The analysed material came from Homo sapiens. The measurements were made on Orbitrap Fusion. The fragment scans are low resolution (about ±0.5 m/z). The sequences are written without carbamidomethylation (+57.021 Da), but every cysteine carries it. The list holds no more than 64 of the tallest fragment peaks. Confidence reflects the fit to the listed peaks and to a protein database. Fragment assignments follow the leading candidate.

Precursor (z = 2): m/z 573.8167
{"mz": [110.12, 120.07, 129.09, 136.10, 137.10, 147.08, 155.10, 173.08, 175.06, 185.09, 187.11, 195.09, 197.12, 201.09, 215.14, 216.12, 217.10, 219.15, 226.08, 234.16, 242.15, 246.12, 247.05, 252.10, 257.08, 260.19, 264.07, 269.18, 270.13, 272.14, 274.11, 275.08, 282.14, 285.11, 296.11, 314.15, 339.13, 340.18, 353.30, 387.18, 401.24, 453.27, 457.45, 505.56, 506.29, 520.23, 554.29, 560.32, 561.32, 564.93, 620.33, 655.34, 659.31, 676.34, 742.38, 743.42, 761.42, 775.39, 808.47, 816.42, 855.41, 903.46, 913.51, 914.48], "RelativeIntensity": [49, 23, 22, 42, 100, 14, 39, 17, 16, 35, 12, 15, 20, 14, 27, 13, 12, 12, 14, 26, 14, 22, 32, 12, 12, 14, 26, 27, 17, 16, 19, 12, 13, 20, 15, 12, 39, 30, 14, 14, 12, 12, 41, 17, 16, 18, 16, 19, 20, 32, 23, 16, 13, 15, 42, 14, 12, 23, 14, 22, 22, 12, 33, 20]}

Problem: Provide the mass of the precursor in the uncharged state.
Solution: It comes to 1145.619 Da, via (m/z − 1.00728) × 2.

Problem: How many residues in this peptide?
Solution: Peptide length = 10 residues.

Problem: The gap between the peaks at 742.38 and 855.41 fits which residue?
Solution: The peaks are 113.03 apart, matching leucine or isoleucine (L/I) with residue mass 113.08.

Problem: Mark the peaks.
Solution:
136.10  imm. Y
137.10  y1-H2O
155.10  y1
252.10  y2-NH3
264.07  a2
269.18  y2
274.11  b2-H2O
387.18  b3-H2O
453.27  y4
554.29  y5
564.93  parent-H2O++
655.34  y6
676.34  b6-H2O
742.38  y7
743.42  y7 13C
855.41  y8

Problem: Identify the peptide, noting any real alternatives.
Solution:
  QYLSTTLANK[+8.0142] 0.99

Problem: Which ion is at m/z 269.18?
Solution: The peak at m/z 269.18 is assigned to y2, which represents the last 2 residues (NK), charge 1+.